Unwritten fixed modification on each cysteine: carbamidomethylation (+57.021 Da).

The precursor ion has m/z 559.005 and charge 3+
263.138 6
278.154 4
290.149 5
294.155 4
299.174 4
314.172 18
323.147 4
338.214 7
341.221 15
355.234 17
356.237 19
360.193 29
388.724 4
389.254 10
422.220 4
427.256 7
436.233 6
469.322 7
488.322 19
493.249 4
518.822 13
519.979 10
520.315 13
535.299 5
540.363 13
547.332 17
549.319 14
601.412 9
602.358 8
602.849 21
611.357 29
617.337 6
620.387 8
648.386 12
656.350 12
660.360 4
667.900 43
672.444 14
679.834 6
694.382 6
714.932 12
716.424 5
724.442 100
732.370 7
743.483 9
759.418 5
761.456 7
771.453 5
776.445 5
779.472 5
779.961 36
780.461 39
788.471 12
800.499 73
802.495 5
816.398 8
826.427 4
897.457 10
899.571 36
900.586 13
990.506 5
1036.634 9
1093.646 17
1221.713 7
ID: VQLLQGHVGAAIVTLR
Posterior probability: 99%
Close rivals: none
Modified residues: none
Elemental formula: C75H131N23O20
Theoretical neutral mass: 1673.9941 Da
Explained intensity: 66%
Bond coverage: 13 of 15
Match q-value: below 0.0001
Protein: Tetratricopeptide repeat protein (MXAN_5499, Q1D131)
Residues whose order the peaks leave open: T14-R16
Fragment assignments:
y3+	389.25
y4+	488.32
y5+	601.41
y6+	672.44
y7+	743.48
y8+	800.50
y9+	899.57
y10+	1036.63
y10++	518.82
y11+	1093.65
y11++	547.33
y12+	1221.71
y12++	611.36
y13++	667.90
y14++	724.44
y15++	788.47
b3+	341.22
b7+	776.45
b7++	388.72
y12-H2O++	602.36
y12-NH3++	602.85
y15-H2O++	779.47
y15-NH3++	779.96
b7-NH3+	759.42
int GHV	294.16
int LQG	299.17
int QGH	323.15
int QLL	355.23
int QGHV	422.22
int LQGH	436.23
y15-NH3++ M+1	780.46

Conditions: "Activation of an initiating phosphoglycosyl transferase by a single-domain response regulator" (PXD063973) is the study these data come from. Taxon: Myxococcus xanthus DK 1622. The sample: strain: DK1622 background; material: cells. For digestion, trypsin was used. Acquisition: HCD on Orbitrap Exploris 480.